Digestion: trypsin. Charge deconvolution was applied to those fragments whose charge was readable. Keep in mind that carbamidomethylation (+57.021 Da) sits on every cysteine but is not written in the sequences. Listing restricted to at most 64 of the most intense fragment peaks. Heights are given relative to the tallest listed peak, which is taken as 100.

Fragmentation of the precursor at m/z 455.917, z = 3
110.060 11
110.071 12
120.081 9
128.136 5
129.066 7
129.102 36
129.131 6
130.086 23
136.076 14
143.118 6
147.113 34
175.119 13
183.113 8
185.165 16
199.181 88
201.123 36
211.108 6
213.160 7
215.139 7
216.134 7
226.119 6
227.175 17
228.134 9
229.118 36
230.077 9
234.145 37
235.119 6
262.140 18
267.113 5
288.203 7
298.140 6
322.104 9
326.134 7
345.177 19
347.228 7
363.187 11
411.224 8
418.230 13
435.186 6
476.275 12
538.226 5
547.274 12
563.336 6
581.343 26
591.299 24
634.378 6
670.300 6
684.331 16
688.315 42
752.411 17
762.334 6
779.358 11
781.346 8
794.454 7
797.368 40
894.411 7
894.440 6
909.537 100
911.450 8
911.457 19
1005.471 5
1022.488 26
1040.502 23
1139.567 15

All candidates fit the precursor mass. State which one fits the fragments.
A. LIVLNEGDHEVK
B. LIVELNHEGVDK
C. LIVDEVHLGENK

The answer is B, LIVELNHEGVDK.

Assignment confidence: almost certain, 99%
Annotated peaks:
* 199.181 = a2
* 129.102 = y1-18
* 147.113 = y1
* 1022.488 = y9-18
* 1040.502 = y9
* 130.086 = y1-17
* 911.457 = y8
* 262.140 = y2
* 227.175 = b2
* 684.331 = y6
* 1139.567 = y10
* 418.230 = y4
* 547.274 = y5
* 110.071 = imm. H
* 781.346 = y7-17
* 894.440 = y8-17